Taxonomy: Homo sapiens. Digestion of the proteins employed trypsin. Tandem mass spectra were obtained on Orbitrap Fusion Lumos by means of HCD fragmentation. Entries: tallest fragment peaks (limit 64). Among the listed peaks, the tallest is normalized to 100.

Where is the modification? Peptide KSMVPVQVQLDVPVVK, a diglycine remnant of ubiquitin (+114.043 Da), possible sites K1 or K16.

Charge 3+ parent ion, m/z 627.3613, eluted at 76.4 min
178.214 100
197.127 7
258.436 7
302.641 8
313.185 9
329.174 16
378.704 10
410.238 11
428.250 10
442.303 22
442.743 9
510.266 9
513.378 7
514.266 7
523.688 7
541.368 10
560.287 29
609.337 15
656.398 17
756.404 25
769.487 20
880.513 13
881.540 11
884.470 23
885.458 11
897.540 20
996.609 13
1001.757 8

K1 is the site: K(+114.04)SMVPVQVQLDVPVVK. What is seen for b4 at 560.287, b6 at 756.404 and b7 at 884.470 fits K1 and does not fit K16.

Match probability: 0.99
Peaks accounted for: y4 = 442.303 | y5 = 541.368 | y6 = 656.398 | y7 = 769.487 | y8 = 897.540 | y9 = 996.609 | b4 = 560.287 | b5 2+ = 329.174 | b6 = 756.404 | b6 2+ = 378.704 | b7 = 884.470 | b7 2+ = 442.743 | y8-NH3 = 880.513 | internal-VP = 197.127